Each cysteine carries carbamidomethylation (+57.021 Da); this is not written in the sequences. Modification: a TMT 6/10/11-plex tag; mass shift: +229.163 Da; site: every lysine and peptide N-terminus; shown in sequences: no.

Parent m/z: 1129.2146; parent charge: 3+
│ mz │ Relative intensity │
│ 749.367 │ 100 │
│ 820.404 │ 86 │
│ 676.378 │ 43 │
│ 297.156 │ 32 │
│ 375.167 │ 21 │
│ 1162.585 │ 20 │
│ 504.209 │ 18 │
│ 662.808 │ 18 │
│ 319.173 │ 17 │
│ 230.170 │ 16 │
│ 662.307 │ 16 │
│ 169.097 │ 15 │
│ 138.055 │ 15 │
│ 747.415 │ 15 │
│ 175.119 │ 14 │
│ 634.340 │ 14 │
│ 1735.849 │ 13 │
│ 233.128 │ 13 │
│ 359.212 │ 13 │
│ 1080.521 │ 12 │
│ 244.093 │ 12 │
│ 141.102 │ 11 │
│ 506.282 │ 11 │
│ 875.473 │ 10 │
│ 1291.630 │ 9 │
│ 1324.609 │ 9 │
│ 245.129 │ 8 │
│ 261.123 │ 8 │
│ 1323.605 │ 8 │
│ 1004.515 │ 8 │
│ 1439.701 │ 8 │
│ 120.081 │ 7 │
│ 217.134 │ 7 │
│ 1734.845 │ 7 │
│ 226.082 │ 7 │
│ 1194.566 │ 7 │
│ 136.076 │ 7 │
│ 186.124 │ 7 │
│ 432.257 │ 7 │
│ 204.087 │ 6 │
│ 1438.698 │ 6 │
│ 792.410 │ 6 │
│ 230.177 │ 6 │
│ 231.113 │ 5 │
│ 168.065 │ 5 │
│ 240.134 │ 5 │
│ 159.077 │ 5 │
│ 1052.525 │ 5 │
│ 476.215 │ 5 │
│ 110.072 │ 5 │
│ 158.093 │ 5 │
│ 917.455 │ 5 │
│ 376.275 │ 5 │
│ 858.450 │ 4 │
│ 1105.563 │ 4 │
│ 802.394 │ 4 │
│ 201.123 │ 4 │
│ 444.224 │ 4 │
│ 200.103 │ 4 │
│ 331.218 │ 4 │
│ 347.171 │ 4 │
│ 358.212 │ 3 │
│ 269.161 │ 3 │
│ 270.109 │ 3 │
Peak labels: y1 = 175.119 | y3 = 319.173 | y4 = 432.257 | y6 = 676.378 | y7 = 747.415 | y8 = 875.473 | y9 = 1004.515 | y10 = 1105.563 | y11 = 1162.585 | y12 = 1291.630 | y13 = 1438.698 | y16 = 1734.845 | b1 = 359.212 | b2 = 506.282 | b3 = 634.340 | b4 = 749.367 | b5 = 820.404 | b6 = 917.455 | b7 = 1080.521 | b8 = 1194.566 | b9 = 1323.605 | y1-NH3 = 158.093 | y8-NH3 = 858.450 | b5-H2O = 802.394 | a1 = 331.218 | a5 = 792.410 | a7 = 1052.525 | internal-AP-CO = 141.102 | internal-TG = 159.077 | internal-AP = 169.097 | internal-AQ = 200.103 | internal-VT = 201.123 | internal-PF-CO = 217.134 | internal-PY-CO = 233.128 | internal-APA = 240.134 | internal-QD = 244.093 | internal-PF = 245.129 | internal-PY = 261.123 | internal-PAQ = 297.156 | internal-AQF = 347.171 | internal-PFL = 358.212 | internal-PYN = 375.167 | internal-PAQF = 444.224 | internal-AQFE = 476.215 | internal-PYNE = 504.209 | immonium F = 120.081 | immonium Y = 136.076 | intact tag = 230.170 | b9 isotope = 1324.609 | y13 isotope = 1439.701 | y16 isotope = 1735.849
Top hit: EFQDAPYNEVTGAPAQFEGTEQAPFLGSR (very strong, 99%)
Mods: only the fixed ones; Calculated mass: 3384.6102 Da; Precursor error: +3.5 ppm; Share of listed intensity explained: 87%; Cleavages seen: 21 of 28; Protein: Death-inducer obliterator 1 (DIDO1, Q9BTC0); Position in protein: 1854-1882; Taxon: Homo sapiens

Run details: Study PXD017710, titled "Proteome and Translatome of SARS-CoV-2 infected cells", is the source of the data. The biological source of the sample is Homo sapiens. Recorded for this sample: run type: fraction series; material: cells; fraction: 3. The sample was digested using trypsin. The instrument was Q Exactive HF, and the fragmentation method was HCD.